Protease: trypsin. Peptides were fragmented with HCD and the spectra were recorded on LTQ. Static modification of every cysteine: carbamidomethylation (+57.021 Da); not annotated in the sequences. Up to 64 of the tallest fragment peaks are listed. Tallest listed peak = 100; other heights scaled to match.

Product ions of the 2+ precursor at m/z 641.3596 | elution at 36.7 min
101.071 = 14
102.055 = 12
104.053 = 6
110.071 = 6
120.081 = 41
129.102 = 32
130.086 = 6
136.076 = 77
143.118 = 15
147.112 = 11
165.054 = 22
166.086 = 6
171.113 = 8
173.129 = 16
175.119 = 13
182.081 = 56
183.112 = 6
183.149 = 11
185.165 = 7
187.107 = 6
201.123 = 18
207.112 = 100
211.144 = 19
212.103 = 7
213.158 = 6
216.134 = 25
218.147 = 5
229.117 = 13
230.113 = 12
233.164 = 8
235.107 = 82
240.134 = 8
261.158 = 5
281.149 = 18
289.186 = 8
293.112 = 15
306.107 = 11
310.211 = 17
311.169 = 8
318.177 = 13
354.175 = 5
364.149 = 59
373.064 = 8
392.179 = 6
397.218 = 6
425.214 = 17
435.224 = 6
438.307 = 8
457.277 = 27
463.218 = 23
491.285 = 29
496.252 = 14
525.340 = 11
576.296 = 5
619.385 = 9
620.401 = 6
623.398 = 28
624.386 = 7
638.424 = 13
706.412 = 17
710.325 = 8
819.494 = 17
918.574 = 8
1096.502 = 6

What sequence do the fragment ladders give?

With m/z 641.3596 and charge 2+, the precursor has a neutral mass of 1280.705 Da.

Beginning at water plus a proton (19.018), read the y ions from the C-terminus:
y1 182.081: +163.063 = Y
y2 281.149: +99.068 = V
y4 491.285: +210.136 = possibly L/I + P
y5 619.385: +128.100 = K
y6 706.412: +87.027 = S
y7 819.494: +113.082 = L/I
Last y ion to MH+: 462.22 = a gap that this step does not resolve

b ladder, starting at 1.007 for a proton, read from the N-terminus:
b2 235.107: +234.100 = possibly A + Y, or F + S, or H + P
b3 364.149: +129.042 = E
b4 463.218: +99.069 = V
b5 576.296: +113.078 = L/I

Reading, N- to C-terminus: <234.100>EVLSK<210.136>VY (unresolved stretches are given as masses). Read L as L or I.

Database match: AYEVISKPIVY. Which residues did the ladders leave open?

The gap of 234.100 is AY, calculated 234.100.
The gap of 210.136 is PI, calculated 210.137.
Its calculated mass is 1280.702 Da, and the precursor gives 1280.705.

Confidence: 0.99
Peaks accounted for:
182.081,y1
281.149,y2
491.285,y4
619.385,y5
706.412,y6
819.494,y7
235.107,b2
364.149,b3
463.218,b4
576.296,b5
207.112,a2
435.224,a4
173.129,IS-CO internal
183.112,IS-H2O internal
183.149,PI-CO internal
185.165,VI-CO internal
201.123,IS internal
211.144,PI internal
213.158,VI internal
216.134,SK internal
229.117,EV internal
293.112,YE internal
310.211,PIV internal
392.179,YEV internal
438.307,KPIV internal
102.055,imm. E
136.076,imm. Y